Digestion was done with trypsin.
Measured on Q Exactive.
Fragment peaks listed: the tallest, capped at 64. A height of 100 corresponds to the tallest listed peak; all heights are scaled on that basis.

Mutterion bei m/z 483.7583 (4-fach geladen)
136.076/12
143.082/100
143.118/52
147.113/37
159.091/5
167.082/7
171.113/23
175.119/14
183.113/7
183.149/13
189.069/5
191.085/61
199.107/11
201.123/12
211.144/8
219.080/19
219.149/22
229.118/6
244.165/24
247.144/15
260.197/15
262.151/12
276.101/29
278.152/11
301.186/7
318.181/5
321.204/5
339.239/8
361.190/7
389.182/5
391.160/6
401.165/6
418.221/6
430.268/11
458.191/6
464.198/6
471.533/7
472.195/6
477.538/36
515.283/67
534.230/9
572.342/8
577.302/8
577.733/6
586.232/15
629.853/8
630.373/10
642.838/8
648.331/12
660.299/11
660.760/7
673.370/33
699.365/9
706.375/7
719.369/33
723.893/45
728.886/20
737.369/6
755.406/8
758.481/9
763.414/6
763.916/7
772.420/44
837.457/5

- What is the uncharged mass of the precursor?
  The calculation (m/z − 1.00728) × 4 returns 1931.004 Da.

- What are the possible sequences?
  1. SMGLPTSDEQKKQEILK: firm

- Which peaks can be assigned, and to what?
  147.11 -> y1, 191.09 -> a2, 219.08 -> b2, 260.20 -> y2, 276.10 -> b3, 361.19 -> a4, 389.18 -> b4, 401.17 -> int PTSD, 515.28 -> y13+++, 572.34 -> y9++, 629.85 -> y10++, 673.37 -> y11++, 723.89 -> y12++, 758.48 -> y6, 763.41 -> y13-H2O++, 763.92 -> y13-H2O++ isotope, 772.42 -> y13++

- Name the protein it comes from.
  Nuclear migration protein nudC (NUDC, Q9Y266, Homo sapiens), residues 298 to 314 (not unique: other genes encoding it, 1).

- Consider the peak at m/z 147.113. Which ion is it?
  That peak, m/z 147.113, is y1: the last residue (K), charge 1+.

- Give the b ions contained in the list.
  b2, b3 and b4.

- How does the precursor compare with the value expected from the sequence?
  The theoretical m/z is 483.7581, which gives an error of +0.4 ppm.